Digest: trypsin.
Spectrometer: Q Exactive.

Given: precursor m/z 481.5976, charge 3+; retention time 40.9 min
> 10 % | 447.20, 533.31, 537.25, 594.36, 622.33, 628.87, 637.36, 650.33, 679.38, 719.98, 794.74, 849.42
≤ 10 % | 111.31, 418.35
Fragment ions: 537.25 is y5 | 594.36 is b6 | 622.33 is y12(2+) | 650.33 is y6 | 849.42 is y8
Candidate: AKPPSLQAIMSGSR
Reliability: strong, 90%
Competing matches: nothing close
Mods: none
Chemical formula: C61H107N19O19S
Theoretical neutral mass: 1441.7711 Da
Mass error: -0.1 ppm
Species: Chlamydomonas reinhardtii
Precursor neutral mass: 1441.771 Da
Order not fixed by the main ion series: A1-K2, P3-L6, Q7-A8, M10-R14